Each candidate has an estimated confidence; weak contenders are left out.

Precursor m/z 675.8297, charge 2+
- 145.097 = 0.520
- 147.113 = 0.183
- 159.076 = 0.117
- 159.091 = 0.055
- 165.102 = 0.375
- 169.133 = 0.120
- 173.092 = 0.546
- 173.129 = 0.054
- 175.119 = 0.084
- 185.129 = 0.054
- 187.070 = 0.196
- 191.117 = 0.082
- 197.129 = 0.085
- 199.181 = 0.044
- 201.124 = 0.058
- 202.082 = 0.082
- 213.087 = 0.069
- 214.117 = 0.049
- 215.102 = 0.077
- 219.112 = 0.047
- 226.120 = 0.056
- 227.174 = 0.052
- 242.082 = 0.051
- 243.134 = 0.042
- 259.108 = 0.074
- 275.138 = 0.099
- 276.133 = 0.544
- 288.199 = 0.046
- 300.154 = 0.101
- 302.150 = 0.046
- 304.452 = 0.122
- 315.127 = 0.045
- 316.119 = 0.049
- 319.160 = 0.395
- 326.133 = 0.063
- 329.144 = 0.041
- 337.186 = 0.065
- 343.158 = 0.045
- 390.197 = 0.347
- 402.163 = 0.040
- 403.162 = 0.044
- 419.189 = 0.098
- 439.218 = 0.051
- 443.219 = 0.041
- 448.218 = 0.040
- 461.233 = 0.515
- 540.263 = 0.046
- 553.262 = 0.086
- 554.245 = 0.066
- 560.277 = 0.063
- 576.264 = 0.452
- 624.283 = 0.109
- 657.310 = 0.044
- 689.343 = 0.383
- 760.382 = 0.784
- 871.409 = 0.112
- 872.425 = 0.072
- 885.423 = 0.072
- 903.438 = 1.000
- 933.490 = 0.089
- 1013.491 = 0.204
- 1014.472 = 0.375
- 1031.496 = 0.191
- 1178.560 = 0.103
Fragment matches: 147.113 (y1 +K); 319.160 (y3 +GD); 390.197 (y4 +A); 461.233 (y5 +A); 576.264 (y6 +D); 689.343 (y7 +L); 760.382 (y8 +A); 903.438 (y9 +E(me)); 1031.496 (y10 +Q); 1178.560 (y11 +F); 173.092 (b2 +TA); 448.218 (b4 +FQ); 443.219 (y5-H2O); 885.423 (y9-H2O); 1013.491 (y10-H2O); 302.150 (b3-H2O); 145.097 (a2); 159.076 (int DA-CO); 185.129 (int AL); 187.070 (int DA); 191.117 (int AF-CO); 215.102 (int E(me)A); 219.112 (int AF); 276.133 (int FQ); 300.154 (int ALD); 315.127 (int DAAG); 343.158 (int QE(me)A); 419.189 (int FQE(me))
Proposed sequence: TAFQE(me)ALDAAGDK (confidence 0.90)
PTMs: methylation on E5
Elemental formula: C58H91N15O22
Calculated monoisotopic mass: 1349.6463 Da
Precursor mass error: -1.1 ppm
Intensity explained: 70%
Source protein: Thioredoxin (TXN, P10599)
Taxon: Homo sapiens
Measured neutral mass: 1349.645 Da

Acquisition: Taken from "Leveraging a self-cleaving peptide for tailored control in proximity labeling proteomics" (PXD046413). The sample is from Homo sapiens. Sample details: material: cells; extract: streptavidin pull-down of biotinylated proteins. Protease used: trypsin. MS used: Q Exactive HF. Note that fragments of known charge are reported as if singly charged.